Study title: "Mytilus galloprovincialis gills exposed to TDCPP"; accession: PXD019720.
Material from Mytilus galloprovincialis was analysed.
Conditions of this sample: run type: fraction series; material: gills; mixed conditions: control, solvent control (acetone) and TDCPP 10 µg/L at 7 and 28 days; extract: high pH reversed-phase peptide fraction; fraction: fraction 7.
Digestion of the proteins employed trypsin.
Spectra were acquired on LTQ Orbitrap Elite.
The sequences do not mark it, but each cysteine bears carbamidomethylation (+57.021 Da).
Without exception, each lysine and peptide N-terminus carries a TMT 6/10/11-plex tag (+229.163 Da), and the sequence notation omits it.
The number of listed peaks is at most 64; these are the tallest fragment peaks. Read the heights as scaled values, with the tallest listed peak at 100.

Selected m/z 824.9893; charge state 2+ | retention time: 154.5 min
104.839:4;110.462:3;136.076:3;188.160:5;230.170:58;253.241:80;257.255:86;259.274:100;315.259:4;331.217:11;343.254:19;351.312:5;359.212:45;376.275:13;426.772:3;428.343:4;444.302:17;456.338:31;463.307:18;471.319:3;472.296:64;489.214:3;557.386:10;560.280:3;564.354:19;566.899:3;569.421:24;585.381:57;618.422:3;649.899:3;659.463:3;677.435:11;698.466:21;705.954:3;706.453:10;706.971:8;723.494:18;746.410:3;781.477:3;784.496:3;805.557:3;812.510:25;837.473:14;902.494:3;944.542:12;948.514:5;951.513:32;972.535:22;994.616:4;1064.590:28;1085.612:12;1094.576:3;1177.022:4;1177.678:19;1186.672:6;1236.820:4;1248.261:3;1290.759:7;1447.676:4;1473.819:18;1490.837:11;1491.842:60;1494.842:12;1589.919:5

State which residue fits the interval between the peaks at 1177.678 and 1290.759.
The two peaks differ by 113.081; this matches leucine or isoleucine (L/I), residue mass 113.084.

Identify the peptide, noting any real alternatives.
ELLLNCLTSK
Confidence: confident

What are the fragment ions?
230.17 → whole tag
331.22 → a(1)
359.21 → b(1)
376.28 → y(1)
444.30 → a(2)
463.31 → y(2)
472.30 → b(2)
489.21 → internal-NCLT
557.39 → a(3)
564.35 → y(3)
585.38 → b(3)
677.44 → y(4)
698.47 → b(4)
812.51 → b(5)
837.47 → y(5)
944.54 → a(6)
951.51 → y(6)
972.54 → b(6)
1064.59 → y(7)
1085.61 → b(7)
1177.68 → y(8)
1186.67 → b(8)
1290.76 → y(9)

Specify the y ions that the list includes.
y1, y2, y3, y4, y5, y6, y7, y8 and y9.

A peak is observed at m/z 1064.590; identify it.
The identity of the m/z 1064.590 peak is y(7): the last 7 residues (LNCLTSK), charge 1+.

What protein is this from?
Epidermal growth factor receptor kinase substrate 8 (MGAL_10B049922, A0A8B6GM96), residues 367 to 376.